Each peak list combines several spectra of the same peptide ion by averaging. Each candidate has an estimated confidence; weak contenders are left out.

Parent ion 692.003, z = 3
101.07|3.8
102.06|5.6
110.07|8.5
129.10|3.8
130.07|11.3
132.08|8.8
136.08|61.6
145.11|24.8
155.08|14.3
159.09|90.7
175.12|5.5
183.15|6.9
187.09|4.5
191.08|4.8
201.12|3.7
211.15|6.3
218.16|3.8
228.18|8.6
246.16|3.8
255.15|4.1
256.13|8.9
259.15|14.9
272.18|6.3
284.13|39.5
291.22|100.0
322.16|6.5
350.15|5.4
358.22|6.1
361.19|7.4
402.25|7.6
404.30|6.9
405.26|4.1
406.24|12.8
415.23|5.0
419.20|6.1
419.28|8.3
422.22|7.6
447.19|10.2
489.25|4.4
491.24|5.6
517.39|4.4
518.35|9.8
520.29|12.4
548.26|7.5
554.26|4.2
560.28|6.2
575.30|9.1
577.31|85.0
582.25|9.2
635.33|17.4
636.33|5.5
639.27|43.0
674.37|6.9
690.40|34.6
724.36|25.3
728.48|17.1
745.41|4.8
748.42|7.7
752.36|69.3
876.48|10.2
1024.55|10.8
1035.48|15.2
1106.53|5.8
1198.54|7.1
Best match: (itraq4)-NYC(cam)GLPGEYWLGNDK(itraq4) [confident, 99%]
Formula: C88[13C]6H136N22[15N]2O27S
Calculated monoisotopic mass: 2072.9869 Da
Assigned peaks: y1 (291.22), y2 (406.24), y3 (520.29), y4 (577.31), y5 (690.40), y6 (876.48), b1 (259.15), b2 (422.22), b3 (582.25), b4 (639.27), b5 (752.36), b8 (1035.48), b9 (1198.54), y4-NH3 (560.28), a3 (554.26), a5 (724.36), int(PG) (155.08), int(LP-CO) (183.15), int(LP) (211.15), int(PGE) (284.13), int(YW-CO) (322.16), int(YW) (350.15), int(PGEY) (447.19), imm(E) (102.06), imm(Y) (136.08), imm(W) (159.09), cleaved tag (145.11)

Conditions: The origin of the sample is Plasmodium falciparum. Fragmentation = HCD.